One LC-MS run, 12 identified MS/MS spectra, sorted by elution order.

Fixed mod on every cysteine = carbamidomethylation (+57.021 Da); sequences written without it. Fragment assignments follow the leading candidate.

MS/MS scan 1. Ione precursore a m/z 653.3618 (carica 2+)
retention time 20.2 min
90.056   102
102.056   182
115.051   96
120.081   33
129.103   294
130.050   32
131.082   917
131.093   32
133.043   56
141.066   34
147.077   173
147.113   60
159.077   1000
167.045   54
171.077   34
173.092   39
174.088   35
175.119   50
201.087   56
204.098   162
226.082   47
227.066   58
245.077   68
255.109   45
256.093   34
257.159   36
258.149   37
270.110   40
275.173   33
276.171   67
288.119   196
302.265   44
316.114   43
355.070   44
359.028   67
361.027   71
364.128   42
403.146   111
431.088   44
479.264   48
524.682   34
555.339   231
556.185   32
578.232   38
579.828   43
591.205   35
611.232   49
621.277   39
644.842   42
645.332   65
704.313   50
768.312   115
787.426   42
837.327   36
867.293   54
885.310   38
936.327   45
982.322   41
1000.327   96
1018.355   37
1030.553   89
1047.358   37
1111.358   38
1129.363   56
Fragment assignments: 147.113 is y1 +K; 275.173 is y2 +Q; 787.426 is y7; 1030.553 is y9 +DK; 579.828 is y10 2+ +K; 276.171 is b2 +FK; 129.103 is y1-H2O; 257.159 is y2-H2O; 102.056 is imm(E); 120.081 is imm(F)
Peptide call: FKDKEVQGVQK (prob. 0.90)
Share of listed intensity explained: 15%
Protein's organism: Ectocarpus siliculosus

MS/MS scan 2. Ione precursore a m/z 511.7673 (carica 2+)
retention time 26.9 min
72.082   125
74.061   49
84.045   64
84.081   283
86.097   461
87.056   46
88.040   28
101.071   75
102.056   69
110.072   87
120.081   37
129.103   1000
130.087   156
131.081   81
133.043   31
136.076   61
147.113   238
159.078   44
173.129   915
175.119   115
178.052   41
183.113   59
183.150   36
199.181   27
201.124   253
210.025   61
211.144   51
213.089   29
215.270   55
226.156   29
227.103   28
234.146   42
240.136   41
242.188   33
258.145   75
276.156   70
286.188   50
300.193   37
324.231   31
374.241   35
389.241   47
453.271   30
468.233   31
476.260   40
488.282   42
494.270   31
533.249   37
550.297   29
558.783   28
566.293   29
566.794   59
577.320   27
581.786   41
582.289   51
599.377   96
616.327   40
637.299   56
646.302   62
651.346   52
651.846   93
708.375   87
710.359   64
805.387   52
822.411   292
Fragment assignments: 147.113 is y1 +K; 374.241 is y4 +GGI; 488.282 is y5 +N; 651.346 is y6 +Y; 708.375 is y7 +G; 822.411 is y8 +N; 201.124 is b2 +TV; 129.103 is y1-H2O; 130.087 is y1-NH3; 242.188 is y2-H2O; 300.193 is y3-NH3; 805.387 is y8-NH3; 183.113 is b2-H2O; 74.061 is a1; 173.129 is a2; 72.082 is imm(V); 84.081 is imm(K-NH3); 86.097 is imm(L/I); 87.056 is imm(N); 136.076 is imm(Y)
Peptide call: TVNGYNGGIK (prob. 0.99)
Share of listed intensity explained: 66%
Protein's organism: Ectocarpus siliculosus

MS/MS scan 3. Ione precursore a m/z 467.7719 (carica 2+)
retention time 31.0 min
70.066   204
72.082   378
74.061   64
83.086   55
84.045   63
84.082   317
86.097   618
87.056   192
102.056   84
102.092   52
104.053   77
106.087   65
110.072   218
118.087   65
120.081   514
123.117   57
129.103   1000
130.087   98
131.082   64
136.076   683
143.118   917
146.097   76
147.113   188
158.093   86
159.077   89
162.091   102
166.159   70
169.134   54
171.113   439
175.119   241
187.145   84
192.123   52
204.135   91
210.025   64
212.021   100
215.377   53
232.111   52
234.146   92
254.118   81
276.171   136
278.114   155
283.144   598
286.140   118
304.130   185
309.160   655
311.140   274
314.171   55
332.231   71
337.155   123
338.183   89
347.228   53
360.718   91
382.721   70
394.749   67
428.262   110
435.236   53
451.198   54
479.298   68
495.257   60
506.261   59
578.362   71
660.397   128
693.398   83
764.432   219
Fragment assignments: 147.113 is y1 +K; 204.135 is y2 +G; 332.231 is y3 +K; 479.298 is y4 +F; 578.362 is y5 +V; 693.398 is y6 +D; 764.432 is y7 +A; 382.721 is y7 2+; 171.113 is b2 +AV; 129.103 is y1-H2O; 130.087 is y1-NH3; 143.118 is a2; 286.140 is internal-VAD; 72.082 is imm(V); 84.082 is imm(K-NH3); 120.081 is imm(F)
Peptide call: AVADVFKGK (prob. 0.99)
Share of listed intensity explained: 41%
Protein's organism: Ectocarpus siliculosus

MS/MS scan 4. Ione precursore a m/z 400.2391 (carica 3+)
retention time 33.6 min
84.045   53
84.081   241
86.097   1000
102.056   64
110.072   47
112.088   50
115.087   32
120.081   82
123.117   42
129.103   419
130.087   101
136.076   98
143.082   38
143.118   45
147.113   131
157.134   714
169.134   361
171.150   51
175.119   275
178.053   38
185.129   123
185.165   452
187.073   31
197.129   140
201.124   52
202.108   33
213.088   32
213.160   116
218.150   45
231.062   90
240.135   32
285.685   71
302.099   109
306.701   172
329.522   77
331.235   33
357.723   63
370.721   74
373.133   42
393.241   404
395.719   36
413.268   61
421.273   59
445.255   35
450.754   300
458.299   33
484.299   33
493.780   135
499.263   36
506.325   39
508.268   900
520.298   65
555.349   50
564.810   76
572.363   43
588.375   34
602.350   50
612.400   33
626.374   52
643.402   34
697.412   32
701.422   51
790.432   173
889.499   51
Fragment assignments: 147.113 is y1 +K; 218.150 is y2 +A; 331.235 is y3 +L; 588.375 is y5 +EK; 790.432 is y7 +SD; 395.719 is y7 2+; 889.499 is y8 +V; 445.255 is y8 2+; 493.780 is y9 2+ +P; 329.522 is y9 3+; 213.160 is b2 +LV; 129.103 is y1-H2O; 130.087 is y1-NH3; 201.124 is y2-NH3; 285.685 is y5-H2O 2+; 185.165 is a2; 84.045 is imm(E-H2O); 84.081 is imm(K-NH3); 86.097 is imm(L/I); 102.056 is imm(E)
Peptide call: LVPVSDEKLAK (prob. 0.99)
Share of listed intensity explained: 39%
Protein's organism: Ectocarpus siliculosus

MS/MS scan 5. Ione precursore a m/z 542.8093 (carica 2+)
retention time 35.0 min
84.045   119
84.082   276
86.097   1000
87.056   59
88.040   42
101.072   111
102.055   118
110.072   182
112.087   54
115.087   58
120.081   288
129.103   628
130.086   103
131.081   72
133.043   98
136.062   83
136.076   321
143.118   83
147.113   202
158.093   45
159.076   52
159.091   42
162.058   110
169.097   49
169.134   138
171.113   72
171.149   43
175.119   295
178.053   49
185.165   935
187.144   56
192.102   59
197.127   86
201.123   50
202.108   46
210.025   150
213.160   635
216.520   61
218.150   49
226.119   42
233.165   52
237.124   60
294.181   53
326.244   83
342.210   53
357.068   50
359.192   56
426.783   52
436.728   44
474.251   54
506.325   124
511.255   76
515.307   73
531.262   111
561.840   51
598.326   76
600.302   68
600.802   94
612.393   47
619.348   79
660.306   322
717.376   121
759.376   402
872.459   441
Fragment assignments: 175.119 is y1 +R; 531.262 is y4 +NNQ; 660.306 is y5 +E; 759.376 is y6 +V; 872.459 is y7 +I; 436.728 is y7 2+; 213.160 is b2 +LV; 326.244 is b3 +I; 158.093 is y1-NH3; 185.165 is a2; 84.045 is imm(E-H2O); 86.097 is imm(L/I); 87.056 is imm(N); 101.072 is imm(Q); 102.055 is imm(E); 112.087 is imm(R-NH3)
Peptide call: LVIVENNQR (prob. 0.98)
Share of listed intensity explained: 50%
Protein's organism: Ectocarpus siliculosus

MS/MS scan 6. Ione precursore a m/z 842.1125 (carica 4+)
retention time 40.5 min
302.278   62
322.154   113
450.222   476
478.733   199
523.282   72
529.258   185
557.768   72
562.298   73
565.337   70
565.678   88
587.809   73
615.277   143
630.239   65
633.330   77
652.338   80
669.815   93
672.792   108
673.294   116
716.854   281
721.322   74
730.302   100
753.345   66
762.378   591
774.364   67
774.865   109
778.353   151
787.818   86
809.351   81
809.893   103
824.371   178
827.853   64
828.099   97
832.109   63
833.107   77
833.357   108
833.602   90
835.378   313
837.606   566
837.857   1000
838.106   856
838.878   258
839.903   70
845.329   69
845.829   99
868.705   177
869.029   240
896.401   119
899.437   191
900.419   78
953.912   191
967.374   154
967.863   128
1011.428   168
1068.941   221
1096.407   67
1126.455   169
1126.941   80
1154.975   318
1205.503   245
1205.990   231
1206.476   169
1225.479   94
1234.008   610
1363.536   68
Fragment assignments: 523.282 is y9 2+; 587.809 is y10 2+ +E; 652.338 is y11 2+ +E; 716.854 is y12 2+ +E; 774.364 is y13 2+ +D; 838.878 is y14 2+ +E; 896.401 is y15 2+ +D; 953.912 is y16 2+ +D; 1011.428 is y17 2+ +D; 1068.941 is y18 2+ +D; 1126.455 is y19 2+ +D; 1154.975 is y20 2+ +G; 1205.503 is y21 2+ +T; 1234.008 is y22 2+ +G; 868.705 is y23 3+ +H; 562.298 is b4; 633.330 is b5 +A; 762.378 is b6 +E; 899.437 is b7 +H; 450.222 is b7 2+; 478.733 is b8 2+ +G; 529.258 is b9 2+ +T; 557.768 is b10 2+ +G; 615.277 is b11 2+ +D; 672.792 is b12 2+ +D; 730.302 is b13 2+ +D; 787.818 is b14 2+ +D; 845.329 is b15 2+ +D; 967.374 is b17 2+ +ED; 1096.407 is b19 2+ +EE; 1225.479 is y22-NH3 2+; 837.606 is prec-H2O 4+; 837.857 is prec-NH3 4+; 673.294 is b12 2+ 13C; 774.865 is y13 2+ 13C; 838.106 is prec-NH3 4+ 13C; 845.829 is b15 2+ 13C
Peptide call: RLYEAEHGTGDDDDDEDEEEGRESISQIR (prob. 0.99)
Share of listed intensity explained: 74%
Protein's organism: Ectocarpus siliculosus

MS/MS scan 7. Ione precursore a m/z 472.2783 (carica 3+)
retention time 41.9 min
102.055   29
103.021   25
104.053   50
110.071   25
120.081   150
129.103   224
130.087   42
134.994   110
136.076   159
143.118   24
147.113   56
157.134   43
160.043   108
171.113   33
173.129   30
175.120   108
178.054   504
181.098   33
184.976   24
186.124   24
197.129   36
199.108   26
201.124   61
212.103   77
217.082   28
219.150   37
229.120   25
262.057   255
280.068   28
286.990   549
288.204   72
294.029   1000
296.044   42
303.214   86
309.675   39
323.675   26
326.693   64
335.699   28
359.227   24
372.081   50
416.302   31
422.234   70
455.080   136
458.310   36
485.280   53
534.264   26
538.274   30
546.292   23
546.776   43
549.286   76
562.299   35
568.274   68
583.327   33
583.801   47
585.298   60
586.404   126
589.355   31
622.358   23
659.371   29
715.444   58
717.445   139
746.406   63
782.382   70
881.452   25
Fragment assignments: 147.113 is y1 +K; 303.214 is y2 +R; 416.302 is y3 +I; 586.404 is y5 +GI; 717.445 is y6 +M; 359.227 is y6 2+; 585.298 is b5; 129.103 is y1-H2O; 130.087 is y1-NH3; 568.274 is b5-NH3; 104.053 is imm(M)
Peptide call: QDKNVIMGIIRK (prob. 0.90)
Share of listed intensity explained: 16%
Protein's organism: Ectocarpus siliculosus

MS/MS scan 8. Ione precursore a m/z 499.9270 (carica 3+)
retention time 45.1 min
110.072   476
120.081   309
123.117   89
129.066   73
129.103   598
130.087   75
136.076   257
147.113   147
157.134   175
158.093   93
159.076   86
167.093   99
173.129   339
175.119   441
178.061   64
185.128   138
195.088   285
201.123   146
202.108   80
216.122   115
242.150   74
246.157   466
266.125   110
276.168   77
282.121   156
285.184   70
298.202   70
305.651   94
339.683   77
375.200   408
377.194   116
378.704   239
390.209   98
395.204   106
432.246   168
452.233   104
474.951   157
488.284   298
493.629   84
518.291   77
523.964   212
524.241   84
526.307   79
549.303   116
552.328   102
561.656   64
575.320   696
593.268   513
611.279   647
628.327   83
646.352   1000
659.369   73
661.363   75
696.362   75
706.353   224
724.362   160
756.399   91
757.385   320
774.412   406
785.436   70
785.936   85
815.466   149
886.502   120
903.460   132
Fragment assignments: 175.119 is y1 +R; 246.157 is y2 +A; 375.200 is y3 +E; 488.284 is y4 +I; 575.320 is y5 +S; 646.352 is y6 +A; 774.412 is y7 +Q; 195.088 is b2 +GH; 282.121 is b3 +S; 395.204 is b4 +L; 611.279 is b6 +ES; 724.362 is b7 +I; 158.093 is y1-NH3; 756.399 is y7-H2O; 757.385 is y7-NH3; 378.704 is y7-H2O 2+; 377.194 is b4-H2O; 593.268 is b6-H2O; 706.353 is b7-H2O; 167.093 is a2; 159.076 is internal-AS; 173.129 is internal-SL-CO; 201.123 is internal-SL; 242.150 is internal-IQ; 110.072 is imm(H)
Peptide call: GHSLESIQASIEAR (prob. 0.99)
Share of listed intensity explained: 62%
Protein's organism: Ectocarpus siliculosus

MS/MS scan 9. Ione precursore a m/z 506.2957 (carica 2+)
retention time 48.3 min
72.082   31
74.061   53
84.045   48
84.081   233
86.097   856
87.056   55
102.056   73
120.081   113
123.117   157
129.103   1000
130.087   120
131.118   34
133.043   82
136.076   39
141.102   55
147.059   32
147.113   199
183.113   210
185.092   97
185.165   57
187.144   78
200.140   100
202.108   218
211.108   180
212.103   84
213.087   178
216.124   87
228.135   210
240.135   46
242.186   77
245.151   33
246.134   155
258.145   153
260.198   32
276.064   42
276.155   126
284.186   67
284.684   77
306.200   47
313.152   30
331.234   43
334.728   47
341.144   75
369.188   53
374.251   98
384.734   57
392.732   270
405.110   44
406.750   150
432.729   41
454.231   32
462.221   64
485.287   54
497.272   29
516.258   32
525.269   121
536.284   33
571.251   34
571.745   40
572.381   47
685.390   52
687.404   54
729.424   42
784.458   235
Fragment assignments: 147.113 is y1 +K; 260.198 is y2 +I; 331.234 is y3 +A; 572.381 is y5 +QL; 687.404 is y6 +D; 784.458 is y7 +P; 392.732 is y7 2+; 228.135 is b2 +LN; 129.103 is y1-H2O; 130.087 is y1-NH3; 242.186 is y2-H2O; 211.108 is b2-NH3; 200.140 is a2; 341.144 is internal-PDQ; 454.231 is internal-PDQL; 525.269 is internal-PDQLA; 84.045 is imm(Q-NH3); 84.081 is imm(K-NH3); 86.097 is imm(L/I); 87.056 is imm(N)
Peptide call: LNPDQLAIK (prob. 0.99)
Share of listed intensity explained: 55%
Protein's organism: Ectocarpus siliculosus

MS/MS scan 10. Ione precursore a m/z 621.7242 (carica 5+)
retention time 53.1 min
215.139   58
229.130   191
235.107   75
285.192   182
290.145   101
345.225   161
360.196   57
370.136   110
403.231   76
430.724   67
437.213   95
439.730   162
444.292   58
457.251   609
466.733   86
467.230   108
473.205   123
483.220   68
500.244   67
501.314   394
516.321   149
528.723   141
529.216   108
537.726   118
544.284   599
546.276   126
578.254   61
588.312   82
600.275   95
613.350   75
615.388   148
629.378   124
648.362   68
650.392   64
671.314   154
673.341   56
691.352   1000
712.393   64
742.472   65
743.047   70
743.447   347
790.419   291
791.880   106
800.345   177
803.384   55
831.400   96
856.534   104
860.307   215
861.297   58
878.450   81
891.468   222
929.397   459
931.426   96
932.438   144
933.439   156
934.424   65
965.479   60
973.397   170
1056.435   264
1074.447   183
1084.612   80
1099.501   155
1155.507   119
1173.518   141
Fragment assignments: 345.225 is y3 +AVR; 444.292 is y4 +V; 501.314 is y5 +G; 629.378 is y6 +Q; 648.362 is y13 2+; 712.393 is y14 2+ +Q; 743.047 is y21 3+; 878.450 is b7; 439.730 is b7 2+; 588.312 is b10 2+ +PSL; 791.880 is b13 2+ +YED; 430.724 is b7-H2O 2+
Peptide call: HTKLPWDPSLYEDVQAK(me)HGGTTQGVAVR (prob. 0.90)
Share of listed intensity explained: 14%
Protein's organism: Ectocarpus siliculosus
Further peaks fit a co-eluting peptide: DSNYDHQITVFSPQGR (3+), giving 360.196 is y3; 457.251 is y4; 544.284 is y5; 691.352 is y6; 790.419 is y7; 891.468 is y8; 973.397 is b8; 1074.447 is b9; 1173.518 is b10

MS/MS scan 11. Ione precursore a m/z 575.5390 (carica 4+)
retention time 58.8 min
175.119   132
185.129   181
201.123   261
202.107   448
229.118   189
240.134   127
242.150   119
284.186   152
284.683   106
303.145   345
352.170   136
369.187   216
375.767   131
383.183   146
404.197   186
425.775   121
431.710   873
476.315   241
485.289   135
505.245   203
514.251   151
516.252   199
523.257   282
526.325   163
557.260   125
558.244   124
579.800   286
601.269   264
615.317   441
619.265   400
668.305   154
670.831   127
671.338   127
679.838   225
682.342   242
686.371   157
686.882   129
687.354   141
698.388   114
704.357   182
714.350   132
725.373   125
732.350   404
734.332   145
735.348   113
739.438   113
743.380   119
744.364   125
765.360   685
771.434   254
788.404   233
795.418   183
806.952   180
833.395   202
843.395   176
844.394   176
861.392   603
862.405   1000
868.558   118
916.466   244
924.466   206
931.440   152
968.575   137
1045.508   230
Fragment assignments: 303.145 is y2 +FH; 687.354 is y5 +LRD; 788.404 is y6 +T; 916.466 is y7 +Q; 1045.508 is y8 +E; 523.257 is y8 2+; 579.800 is y9 2+ +L; 615.317 is y10 2+ +A; 679.838 is y11 2+ +E; 744.364 is y12 2+ +E; 229.118 is b2 +VE; 698.388 is b7; 514.251 is y8-H2O 2+; 670.831 is y11-H2O 2+; 735.348 is y12-H2O 2+; 201.123 is a2; 671.338 is y11-H2O 2+ 13C
Peptide call: VEKVNGANEEALEQTLRDFH (prob. 0.99)
Share of listed intensity explained: 25%
Protein's organism: Ectocarpus siliculosus

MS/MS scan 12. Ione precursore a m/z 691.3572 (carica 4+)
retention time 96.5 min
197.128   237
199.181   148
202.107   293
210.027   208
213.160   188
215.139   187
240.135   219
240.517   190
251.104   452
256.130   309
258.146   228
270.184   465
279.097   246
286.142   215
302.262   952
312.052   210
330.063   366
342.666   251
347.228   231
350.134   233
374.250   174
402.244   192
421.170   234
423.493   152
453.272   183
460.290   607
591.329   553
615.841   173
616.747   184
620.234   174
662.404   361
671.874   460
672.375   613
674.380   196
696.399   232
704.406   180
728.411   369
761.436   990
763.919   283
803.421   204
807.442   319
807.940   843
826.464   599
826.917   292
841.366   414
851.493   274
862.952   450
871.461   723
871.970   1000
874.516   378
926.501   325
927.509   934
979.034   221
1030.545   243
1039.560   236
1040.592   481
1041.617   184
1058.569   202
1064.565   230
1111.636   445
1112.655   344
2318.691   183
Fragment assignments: 347.228 is y3 +TVK; 851.493 is y7; 763.919 is y12 2+; 807.442 is y13 2+ +S; 871.461 is y14 2+ +Q; 1064.565 is y18 2+; 286.142 is b3 +DGI; 862.952 is y14-NH3 2+; 258.146 is a3; 871.970 is y14 2+ 13C
Peptide call: DGIDYAATTIQSNYERIPFLFTVK (prob. 0.90)
Share of listed intensity explained: 18%
Protein's organism: Ectocarpus siliculosus

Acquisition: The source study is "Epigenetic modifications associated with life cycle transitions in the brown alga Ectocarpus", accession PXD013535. This sample is of Ectocarpus siliculosus origin. Recorded for this sample: strain: Ec32; material: histones from isolated nuclei; extract: acid-extracted histones, SDS-PAGE gel band, protease digest. Protease used: trypsin. Mass spectrometer: Q Exactive HF-X. Fragmentation method: HCD.